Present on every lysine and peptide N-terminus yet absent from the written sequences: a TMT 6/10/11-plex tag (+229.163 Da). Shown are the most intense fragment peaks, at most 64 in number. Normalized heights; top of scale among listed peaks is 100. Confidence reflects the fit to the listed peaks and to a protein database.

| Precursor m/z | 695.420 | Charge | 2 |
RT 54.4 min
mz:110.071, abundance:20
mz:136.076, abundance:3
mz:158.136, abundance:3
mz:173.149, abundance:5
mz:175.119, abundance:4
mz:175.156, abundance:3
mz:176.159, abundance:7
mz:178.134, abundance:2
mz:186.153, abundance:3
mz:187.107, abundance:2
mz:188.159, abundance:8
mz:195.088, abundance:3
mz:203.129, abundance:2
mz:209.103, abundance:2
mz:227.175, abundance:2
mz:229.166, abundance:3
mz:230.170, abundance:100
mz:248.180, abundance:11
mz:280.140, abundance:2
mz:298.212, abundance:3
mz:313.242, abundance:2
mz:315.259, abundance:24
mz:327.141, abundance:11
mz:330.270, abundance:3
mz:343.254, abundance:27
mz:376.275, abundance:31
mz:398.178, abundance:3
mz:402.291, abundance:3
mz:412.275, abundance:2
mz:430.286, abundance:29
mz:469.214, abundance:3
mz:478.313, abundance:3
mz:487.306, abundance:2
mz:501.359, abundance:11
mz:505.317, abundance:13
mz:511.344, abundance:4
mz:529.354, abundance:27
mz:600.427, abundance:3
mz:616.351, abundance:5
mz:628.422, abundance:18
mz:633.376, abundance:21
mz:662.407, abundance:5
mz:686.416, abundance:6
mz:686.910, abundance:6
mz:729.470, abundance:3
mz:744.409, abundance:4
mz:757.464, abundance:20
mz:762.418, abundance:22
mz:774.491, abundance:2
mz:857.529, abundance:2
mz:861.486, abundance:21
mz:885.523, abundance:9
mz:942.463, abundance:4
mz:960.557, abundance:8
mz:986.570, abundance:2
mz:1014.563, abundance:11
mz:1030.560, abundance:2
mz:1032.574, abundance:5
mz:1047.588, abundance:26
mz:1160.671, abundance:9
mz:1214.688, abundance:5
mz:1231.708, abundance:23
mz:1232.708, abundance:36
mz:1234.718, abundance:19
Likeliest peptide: LSVVEQEK
Certainty: 0.99
Mods: only the fixed ones | Monoisotopic mass: 1388.8281 Da | Intensity explained: 68% | Backbone bonds with an ion: 7 of 7 | From protein: phosphopyruvate hydratase (ENO1, A0A3Q2IEM4) | Position in protein: 205-212 | Protein's organism: Equus caballus | Residues whose order the peaks leave open: none
Annotated peaks:
mz:110.071, abundance:20, label:unassigned
mz:136.076, abundance:3, label:unassigned
mz:158.136, abundance:3, label:unassigned
mz:173.149, abundance:5, label:unassigned
mz:175.119, abundance:4, label:unassigned
mz:175.156, abundance:3, label:unassigned
mz:176.159, abundance:7, label:unassigned
mz:178.134, abundance:2, label:unassigned
mz:186.153, abundance:3, label:unassigned
mz:187.107, abundance:2, label:internal SV
mz:188.159, abundance:8, label:unassigned
mz:195.088, abundance:3, label:unassigned
mz:203.129, abundance:2, label:unassigned
mz:209.103, abundance:2, label:unassigned
mz:227.175, abundance:2, label:unassigned
mz:229.166, abundance:3, label:unassigned
mz:230.170, abundance:100, label:intact tag
mz:248.180, abundance:11, label:unassigned
mz:280.140, abundance:2, label:unassigned
mz:298.212, abundance:3, label:unassigned
mz:313.242, abundance:2, label:unassigned
mz:315.259, abundance:24, label:a1+
mz:327.141, abundance:11, label:unassigned
mz:330.270, abundance:3, label:unassigned
mz:343.254, abundance:27, label:b1+
mz:376.275, abundance:31, label:y1+
mz:398.178, abundance:3, label:unassigned
mz:402.291, abundance:3, label:a2+
mz:412.275, abundance:2, label:b2-H2O+
mz:430.286, abundance:29, label:b2+
mz:469.214, abundance:3, label:unassigned
mz:478.313, abundance:3, label:unassigned
mz:487.306, abundance:2, label:y2-H2O+
mz:501.359, abundance:11, label:a3+
mz:505.317, abundance:13, label:y2+
mz:511.344, abundance:4, label:b3-H2O+
mz:529.354, abundance:27, label:b3+
mz:600.427, abundance:3, label:a4+
mz:616.351, abundance:5, label:y3-NH3+
mz:628.422, abundance:18, label:b4+
mz:633.376, abundance:21, label:y3+
mz:662.407, abundance:5, label:unassigned
mz:686.416, abundance:6, label:p-H2O++
mz:686.910, abundance:6, label:p-NH3++
mz:729.470, abundance:3, label:a5+
mz:744.409, abundance:4, label:y4-H2O+
mz:757.464, abundance:20, label:b5+
mz:762.418, abundance:22, label:y4+
mz:774.491, abundance:2, label:unassigned
mz:857.529, abundance:2, label:a6+
mz:861.486, abundance:21, label:y5+
mz:885.523, abundance:9, label:b6+
mz:942.463, abundance:4, label:unassigned
mz:960.557, abundance:8, label:y6+
mz:986.570, abundance:2, label:a7+
mz:1014.563, abundance:11, label:b7+
mz:1030.560, abundance:2, label:y7-NH3+
mz:1032.574, abundance:5, label:unassigned
mz:1047.588, abundance:26, label:y7+
mz:1160.671, abundance:9, label:unassigned
mz:1214.688, abundance:5, label:unassigned
mz:1231.708, abundance:23, label:unassigned
mz:1232.708, abundance:36, label:unassigned
mz:1234.718, abundance:19, label:unassigned

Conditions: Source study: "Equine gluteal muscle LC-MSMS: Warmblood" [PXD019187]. Sample from Equus caballus. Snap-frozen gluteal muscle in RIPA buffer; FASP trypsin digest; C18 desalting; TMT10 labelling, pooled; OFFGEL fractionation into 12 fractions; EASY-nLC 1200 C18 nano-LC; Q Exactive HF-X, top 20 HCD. Experimental condition: strain: Warmblood; material: gluteus medius muscle; mixed groups: myofibrillar myopathy and control horses in one TMT10 set; extract: RIPA buffer protein extract, tryptic peptides. Proteins were digested with trypsin.